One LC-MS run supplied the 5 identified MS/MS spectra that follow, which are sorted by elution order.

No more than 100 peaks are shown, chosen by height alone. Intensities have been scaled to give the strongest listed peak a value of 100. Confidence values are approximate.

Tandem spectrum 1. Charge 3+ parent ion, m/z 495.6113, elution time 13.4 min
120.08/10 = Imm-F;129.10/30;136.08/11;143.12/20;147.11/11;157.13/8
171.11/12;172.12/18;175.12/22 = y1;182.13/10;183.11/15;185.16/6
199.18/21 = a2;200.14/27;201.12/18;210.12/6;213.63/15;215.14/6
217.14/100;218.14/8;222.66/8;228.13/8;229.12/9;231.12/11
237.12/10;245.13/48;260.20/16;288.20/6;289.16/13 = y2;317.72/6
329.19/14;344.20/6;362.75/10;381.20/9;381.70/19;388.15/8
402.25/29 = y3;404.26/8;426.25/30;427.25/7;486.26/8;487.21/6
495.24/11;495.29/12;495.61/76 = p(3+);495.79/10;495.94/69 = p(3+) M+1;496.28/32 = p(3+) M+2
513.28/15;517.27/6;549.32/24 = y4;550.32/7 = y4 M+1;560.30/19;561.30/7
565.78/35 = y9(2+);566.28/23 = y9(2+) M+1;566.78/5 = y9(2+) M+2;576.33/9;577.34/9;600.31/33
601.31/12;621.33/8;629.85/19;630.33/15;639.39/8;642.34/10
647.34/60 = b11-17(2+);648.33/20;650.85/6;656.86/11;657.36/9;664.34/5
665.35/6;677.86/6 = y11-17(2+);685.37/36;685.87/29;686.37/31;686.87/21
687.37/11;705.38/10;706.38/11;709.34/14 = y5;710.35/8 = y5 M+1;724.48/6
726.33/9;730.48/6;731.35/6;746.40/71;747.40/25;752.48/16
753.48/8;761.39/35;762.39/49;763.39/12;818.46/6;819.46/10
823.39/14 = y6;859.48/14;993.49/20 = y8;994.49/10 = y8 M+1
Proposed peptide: ILKHGINC[Carbamidomethyl]FINR
Confidence: 99%
Competing matches: none found
Cleavages seen: 8 of 11; Residues the ladder does not order: I1-K3, G5-I6

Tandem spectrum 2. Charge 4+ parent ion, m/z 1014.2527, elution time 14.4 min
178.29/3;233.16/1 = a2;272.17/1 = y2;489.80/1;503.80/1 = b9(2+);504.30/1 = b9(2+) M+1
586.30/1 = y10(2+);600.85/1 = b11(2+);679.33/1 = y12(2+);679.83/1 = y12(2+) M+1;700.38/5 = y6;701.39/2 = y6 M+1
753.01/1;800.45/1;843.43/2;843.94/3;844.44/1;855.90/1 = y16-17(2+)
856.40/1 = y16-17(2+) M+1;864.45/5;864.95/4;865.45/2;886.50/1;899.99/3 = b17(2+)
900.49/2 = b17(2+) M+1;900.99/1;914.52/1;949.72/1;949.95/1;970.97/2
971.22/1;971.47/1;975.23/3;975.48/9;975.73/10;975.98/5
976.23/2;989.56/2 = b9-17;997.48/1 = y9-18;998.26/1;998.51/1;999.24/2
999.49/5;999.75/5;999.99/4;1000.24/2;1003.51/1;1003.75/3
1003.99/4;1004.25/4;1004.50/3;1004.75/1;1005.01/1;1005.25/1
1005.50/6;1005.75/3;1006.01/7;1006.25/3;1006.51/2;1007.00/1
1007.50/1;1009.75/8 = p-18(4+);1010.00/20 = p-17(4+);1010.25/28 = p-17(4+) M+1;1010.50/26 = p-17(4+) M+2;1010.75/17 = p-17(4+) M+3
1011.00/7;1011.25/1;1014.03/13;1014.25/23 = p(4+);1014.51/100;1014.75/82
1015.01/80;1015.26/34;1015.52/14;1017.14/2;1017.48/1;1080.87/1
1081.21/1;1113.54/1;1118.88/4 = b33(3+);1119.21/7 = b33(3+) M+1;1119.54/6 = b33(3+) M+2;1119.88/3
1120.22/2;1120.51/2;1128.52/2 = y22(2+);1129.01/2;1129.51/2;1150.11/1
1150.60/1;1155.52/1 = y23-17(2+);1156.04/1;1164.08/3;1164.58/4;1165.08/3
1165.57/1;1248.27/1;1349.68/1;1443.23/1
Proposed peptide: FIPRPRPAAPPPMVAEAPSGGTEPGSEGERAEDSGQRPR
Confidence: 90%
Competing matches: none found
Cleavages seen: 7 of 38; Residues the ladder does not order: F1-A9, P12-A17, P18-E27, G28-E29, R30-D33, S34-R37, P38-R39

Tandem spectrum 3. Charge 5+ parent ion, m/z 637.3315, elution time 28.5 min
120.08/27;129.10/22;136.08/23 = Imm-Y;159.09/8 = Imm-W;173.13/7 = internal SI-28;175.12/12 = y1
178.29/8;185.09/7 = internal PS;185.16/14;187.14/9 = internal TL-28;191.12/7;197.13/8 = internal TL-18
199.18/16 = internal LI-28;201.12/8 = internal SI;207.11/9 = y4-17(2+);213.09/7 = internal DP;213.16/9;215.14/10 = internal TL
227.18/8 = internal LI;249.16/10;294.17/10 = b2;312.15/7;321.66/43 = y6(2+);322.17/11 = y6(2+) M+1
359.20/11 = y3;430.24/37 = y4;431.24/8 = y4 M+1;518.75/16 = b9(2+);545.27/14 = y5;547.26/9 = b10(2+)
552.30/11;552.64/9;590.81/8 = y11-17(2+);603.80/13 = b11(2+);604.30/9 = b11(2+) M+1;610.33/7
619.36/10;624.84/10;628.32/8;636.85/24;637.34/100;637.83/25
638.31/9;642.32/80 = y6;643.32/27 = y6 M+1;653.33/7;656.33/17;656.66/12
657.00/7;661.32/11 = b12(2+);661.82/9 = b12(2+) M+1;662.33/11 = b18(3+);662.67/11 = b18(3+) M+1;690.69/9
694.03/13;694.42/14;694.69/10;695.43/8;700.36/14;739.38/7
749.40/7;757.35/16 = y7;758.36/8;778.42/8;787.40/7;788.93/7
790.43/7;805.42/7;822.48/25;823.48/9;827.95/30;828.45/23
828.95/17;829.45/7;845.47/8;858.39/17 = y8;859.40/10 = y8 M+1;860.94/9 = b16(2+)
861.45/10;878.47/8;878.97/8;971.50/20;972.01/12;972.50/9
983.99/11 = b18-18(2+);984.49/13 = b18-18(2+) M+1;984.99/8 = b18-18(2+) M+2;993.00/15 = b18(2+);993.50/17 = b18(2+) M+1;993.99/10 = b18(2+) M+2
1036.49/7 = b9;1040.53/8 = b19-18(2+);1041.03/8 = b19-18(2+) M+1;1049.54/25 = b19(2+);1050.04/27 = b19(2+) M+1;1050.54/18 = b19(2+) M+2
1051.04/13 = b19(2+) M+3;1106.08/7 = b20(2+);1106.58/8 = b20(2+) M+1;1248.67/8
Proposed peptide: HRPGSISWDGLDTGKLYTLILTDPDAPSR via the M+1 peak
Confidence: 90%
Competing matches: none found
Cleavages seen: 16 of 28; Residues the ladder does not order: H1-R2, P3-D9, T13-L16, Y17-T18, P27-S28

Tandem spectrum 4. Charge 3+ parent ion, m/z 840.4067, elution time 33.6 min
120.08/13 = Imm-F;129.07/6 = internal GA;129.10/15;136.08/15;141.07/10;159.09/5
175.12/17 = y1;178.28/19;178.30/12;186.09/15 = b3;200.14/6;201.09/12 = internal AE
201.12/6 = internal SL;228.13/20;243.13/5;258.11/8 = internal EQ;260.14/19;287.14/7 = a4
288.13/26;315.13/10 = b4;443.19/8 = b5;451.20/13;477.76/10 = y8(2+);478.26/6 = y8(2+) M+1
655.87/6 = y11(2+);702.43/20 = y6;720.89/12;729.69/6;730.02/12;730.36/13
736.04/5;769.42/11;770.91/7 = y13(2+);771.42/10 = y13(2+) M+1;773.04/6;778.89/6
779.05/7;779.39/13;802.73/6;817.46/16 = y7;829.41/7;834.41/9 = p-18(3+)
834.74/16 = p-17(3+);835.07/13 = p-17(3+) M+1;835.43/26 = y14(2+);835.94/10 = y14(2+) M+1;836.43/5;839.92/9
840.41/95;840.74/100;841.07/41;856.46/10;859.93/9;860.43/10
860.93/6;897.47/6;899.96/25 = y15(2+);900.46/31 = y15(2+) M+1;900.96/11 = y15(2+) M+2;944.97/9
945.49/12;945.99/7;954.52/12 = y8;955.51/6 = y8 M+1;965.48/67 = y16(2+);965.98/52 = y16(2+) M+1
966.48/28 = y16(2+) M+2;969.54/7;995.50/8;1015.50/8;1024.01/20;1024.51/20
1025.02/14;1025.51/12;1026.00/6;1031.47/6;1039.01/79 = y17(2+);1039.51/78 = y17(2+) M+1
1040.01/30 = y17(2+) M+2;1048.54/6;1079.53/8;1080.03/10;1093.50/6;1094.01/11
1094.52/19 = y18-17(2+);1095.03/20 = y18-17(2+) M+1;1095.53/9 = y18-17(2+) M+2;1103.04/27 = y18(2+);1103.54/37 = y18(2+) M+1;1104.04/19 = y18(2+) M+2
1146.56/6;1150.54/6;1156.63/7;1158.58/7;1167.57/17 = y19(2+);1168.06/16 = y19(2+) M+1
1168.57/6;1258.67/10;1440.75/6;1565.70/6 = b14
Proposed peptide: GGAEQFMEETERSLHDAIMIVR
Confidence: 99%
Competing matches: none found
Cleavages seen: 12 of 21; Residues the ladder does not order: G1-A3, T10-E11, R12-L14, A17-V21

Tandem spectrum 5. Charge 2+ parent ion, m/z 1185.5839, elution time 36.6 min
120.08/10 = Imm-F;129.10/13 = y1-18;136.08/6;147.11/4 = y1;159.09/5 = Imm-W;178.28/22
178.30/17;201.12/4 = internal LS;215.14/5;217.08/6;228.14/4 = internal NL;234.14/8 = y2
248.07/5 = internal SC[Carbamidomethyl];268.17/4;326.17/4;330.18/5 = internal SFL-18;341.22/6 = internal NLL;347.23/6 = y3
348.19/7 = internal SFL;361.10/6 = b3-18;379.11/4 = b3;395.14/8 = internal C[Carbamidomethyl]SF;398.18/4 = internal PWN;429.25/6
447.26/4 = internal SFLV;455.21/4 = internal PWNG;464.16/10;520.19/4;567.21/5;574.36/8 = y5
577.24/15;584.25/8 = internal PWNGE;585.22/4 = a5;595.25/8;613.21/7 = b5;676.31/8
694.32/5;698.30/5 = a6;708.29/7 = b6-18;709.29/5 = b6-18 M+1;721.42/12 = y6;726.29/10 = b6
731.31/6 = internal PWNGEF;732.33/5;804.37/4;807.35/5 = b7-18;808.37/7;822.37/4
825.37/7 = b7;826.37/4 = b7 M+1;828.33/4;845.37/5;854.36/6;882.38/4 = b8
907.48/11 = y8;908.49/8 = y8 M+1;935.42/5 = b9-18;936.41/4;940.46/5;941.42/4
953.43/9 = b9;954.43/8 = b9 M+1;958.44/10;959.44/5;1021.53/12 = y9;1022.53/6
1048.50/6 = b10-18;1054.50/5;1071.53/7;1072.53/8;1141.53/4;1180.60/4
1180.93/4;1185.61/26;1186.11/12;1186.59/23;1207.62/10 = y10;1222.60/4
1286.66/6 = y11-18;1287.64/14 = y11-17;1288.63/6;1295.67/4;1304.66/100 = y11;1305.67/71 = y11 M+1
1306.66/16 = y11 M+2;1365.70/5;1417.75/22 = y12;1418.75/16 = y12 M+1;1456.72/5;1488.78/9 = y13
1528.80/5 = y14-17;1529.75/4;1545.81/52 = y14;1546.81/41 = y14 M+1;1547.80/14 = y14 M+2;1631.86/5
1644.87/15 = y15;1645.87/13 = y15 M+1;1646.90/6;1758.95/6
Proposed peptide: MSC[Carbamidomethyl]SFLVGALPWNGEFNLLSK
Confidence: 99%
Competing matches: none found
Cleavages seen: 15 of 20; Residues the ladder does not order: M1-C3, S4-F5, G14-E15, N17-L18

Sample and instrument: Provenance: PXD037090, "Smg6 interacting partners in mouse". The sample was taken from Mus musculus. Adult mouse testis lysate in nondenaturing buffer; IP with anti-SMG6, anti-SMG7 or rabbit IgG on Dynabeads Protein G; washed; nanoLC (C18, 30 min gradient) Orbitrap MS with HCD data-dependent acquisition. Conditions of this sample: material: chromatoid body from testis; genotype: control (Smg6 floxed, Ngn3-Cre negative); extract: DDX4 immunoprecipitation (chromatoid body isolation). Peptides were produced with trypsin as the protease. The measurements used LTQ Orbitrap Elite as the mass spectrometer and HCD for fragmentation.